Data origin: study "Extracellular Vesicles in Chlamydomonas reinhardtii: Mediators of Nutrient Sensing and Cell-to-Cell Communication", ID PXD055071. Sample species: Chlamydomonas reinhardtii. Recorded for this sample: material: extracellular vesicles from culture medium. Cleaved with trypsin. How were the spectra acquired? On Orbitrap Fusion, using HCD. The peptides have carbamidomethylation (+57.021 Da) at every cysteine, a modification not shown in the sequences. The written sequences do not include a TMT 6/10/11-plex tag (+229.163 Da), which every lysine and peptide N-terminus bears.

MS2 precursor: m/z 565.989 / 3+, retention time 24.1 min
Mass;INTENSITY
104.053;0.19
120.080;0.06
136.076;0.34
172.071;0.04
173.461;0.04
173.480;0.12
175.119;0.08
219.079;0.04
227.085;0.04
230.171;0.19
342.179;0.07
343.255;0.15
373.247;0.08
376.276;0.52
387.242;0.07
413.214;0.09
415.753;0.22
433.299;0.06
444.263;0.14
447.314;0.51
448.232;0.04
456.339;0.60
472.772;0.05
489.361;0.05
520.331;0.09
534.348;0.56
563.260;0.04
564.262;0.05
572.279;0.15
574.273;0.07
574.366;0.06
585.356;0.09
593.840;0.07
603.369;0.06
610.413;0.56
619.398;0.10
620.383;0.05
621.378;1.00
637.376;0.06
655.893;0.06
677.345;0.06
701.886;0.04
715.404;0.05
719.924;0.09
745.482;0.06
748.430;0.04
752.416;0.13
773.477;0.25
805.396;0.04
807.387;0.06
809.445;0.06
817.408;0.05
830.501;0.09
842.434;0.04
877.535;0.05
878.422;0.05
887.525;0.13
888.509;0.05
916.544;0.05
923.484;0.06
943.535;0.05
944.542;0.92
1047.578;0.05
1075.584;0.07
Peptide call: IIPGYGGGMSSAK (prob. 99%)
Chemical formula: C70[13C]8H128N16[15N]2O21S
Monoisotopic mass: 1694.9431 Da
Cleavages seen: 11 of 12
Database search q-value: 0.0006
Species: Chlamydomonas reinhardtii
Measured neutral mass: 1694.945 Da
Fragment annotation:
104.053  imm(M)
136.076  imm(Y)
172.071  GGG internal
219.079  MS internal
230.171  intact tag
343.255  b1
376.276  y1
447.314  y2
456.339  b2
534.348  y3
603.369  y4-H2O
610.413  b4
621.378  y4
745.482  a5
752.416  y5
773.477  b5
809.445  y6
830.501  b6
887.525  b7
916.544  a8
923.484  y8
944.542  b8
1075.584  b9